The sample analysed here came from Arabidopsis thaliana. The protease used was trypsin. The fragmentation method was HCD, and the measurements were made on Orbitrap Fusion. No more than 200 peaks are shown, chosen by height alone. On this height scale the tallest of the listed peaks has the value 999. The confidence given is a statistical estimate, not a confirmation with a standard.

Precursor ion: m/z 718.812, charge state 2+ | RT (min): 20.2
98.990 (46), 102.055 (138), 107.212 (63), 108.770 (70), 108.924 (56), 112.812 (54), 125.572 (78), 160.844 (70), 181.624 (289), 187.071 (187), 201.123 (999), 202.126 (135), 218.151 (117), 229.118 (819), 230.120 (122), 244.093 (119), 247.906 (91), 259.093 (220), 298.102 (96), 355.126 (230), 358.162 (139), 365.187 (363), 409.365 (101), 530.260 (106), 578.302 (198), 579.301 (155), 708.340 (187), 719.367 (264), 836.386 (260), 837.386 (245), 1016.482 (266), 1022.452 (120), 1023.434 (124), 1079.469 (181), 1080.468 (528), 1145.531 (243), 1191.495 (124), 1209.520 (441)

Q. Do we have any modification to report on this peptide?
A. Yes, as follows: oxidation on M11.

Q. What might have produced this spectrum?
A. VEEGGEEENVM(+15.99)AK
Estimated probability: 99%

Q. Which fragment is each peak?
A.
102.055,Imm-E
187.071,internal EG
201.123,a2
202.126,a2 iso1
218.151,y2
229.118,b2
230.120,b2 iso1
244.093,internal EN
259.093,internal EE
358.162,b3
365.187,y3
578.302,y5
579.301,y5 iso1
836.386,y7
837.386,y7 iso1
1022.452,y9
1079.469,y10
1191.495,y11-NH3

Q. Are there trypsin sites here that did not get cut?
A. No.

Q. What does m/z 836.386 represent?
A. The ion y7 gives the peak at m/z 836.386; it corresponds to the last 7 residues (EENVMAK), charge 1+.

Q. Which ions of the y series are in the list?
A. y2, y3, y5, y7, y9 and y10.